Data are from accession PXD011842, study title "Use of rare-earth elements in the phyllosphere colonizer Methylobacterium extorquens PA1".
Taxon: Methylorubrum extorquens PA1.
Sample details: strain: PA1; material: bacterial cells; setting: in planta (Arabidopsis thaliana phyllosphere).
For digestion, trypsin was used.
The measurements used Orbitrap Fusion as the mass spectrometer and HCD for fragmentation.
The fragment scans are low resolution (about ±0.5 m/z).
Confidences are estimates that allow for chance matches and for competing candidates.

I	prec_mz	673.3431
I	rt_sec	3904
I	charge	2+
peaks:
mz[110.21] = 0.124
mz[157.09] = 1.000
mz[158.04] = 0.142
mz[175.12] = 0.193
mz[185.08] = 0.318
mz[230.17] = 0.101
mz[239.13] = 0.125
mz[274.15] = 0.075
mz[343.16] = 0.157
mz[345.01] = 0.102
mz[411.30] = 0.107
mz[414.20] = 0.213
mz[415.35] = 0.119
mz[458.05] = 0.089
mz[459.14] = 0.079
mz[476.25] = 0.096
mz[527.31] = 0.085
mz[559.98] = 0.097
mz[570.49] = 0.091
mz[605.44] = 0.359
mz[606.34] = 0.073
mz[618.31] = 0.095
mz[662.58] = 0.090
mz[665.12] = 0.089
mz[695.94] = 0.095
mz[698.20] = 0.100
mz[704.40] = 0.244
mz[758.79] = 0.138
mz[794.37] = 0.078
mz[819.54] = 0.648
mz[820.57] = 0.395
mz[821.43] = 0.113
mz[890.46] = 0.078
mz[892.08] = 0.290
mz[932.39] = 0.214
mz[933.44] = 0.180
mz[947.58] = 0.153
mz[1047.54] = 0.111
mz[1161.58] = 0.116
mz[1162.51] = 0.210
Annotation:
* 175.12 = y1 +R
* 274.15 = y2 +V
* 476.25 = y4 +MA
* 605.44 = y5 +E
* 704.40 = y6 +V
* 819.54 = y7 +D
* 932.39 = y8 +L
* 1047.54 = y9 +D
* 1161.58 = y10 +N
* 185.08 = b2 +AL
* 414.20 = b4 +ND
* 527.31 = b5 +L
* 157.09 = a2 or y1-H2O
* 606.34 = y5 iso1
* 820.57 = y7 iso1
Candidate sequences:
1. ALNDLDVEMAVR, 0.99
Elemental formula: C56H96N16O20S
Matched intensity: 58%
From protein: Lysozyme inhibitor LprI-like N-terminal domain-containing protein (KEC54_08655, A0A2N9AUT8)
Precursor neutral mass: 1344.672 Da
Order taken from the database: A1-L2, M9-A10